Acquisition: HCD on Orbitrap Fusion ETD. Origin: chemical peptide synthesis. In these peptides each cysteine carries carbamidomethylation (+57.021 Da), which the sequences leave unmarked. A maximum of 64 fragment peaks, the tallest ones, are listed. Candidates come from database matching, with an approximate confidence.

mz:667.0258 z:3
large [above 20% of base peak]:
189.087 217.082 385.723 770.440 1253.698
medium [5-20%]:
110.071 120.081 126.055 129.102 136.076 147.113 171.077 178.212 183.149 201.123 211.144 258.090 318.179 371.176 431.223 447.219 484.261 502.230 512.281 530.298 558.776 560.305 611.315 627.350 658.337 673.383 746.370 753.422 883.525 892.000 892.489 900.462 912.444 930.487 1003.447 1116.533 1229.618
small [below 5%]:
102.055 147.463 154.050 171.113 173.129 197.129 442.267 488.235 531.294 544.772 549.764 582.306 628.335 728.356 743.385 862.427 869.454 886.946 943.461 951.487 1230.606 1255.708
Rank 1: SEGSASKVPCILPIIENGK
Probability: 99%
Chemical formula: C86H147N23O29S
Error: +5.0 ppm
Observed mass: 1998.056 Da
Peptide ends: one end was not made by the enzyme
Order taken from the database: S1-E2, G3-V8, P9-C10, N17-G18
Peak assignments: 147.113 (y1), 318.179 (y3), 447.219 (y4), 560.305 (y5), 673.383 (y6), 770.440 (y7), 385.723 (y7++), 883.525 (y8), 442.267 (y8++), 1253.698 (y11), 627.350 (y11++), 892.000 (y17++), 217.082 (b2), 746.370 (b8), 1003.447 (b10), 502.230 (b10++), 1116.533 (b11), 558.776 (b11++), 1229.618 (b12), 129.102 (y1-H2O), 753.422 (y7-NH3), 728.356 (b8-H2O), 549.764 (b11-H2O++), 189.087 (a2), 183.149 (LP-CO internal), 197.129 (VP internal), 211.144 (LP internal), 258.090 (PC internal), 371.176 (PCI internal), 484.261 (PCIL internal), 102.055 (immonium E), 892.489 (y17++ M+1), 1230.606 (b12 M+1)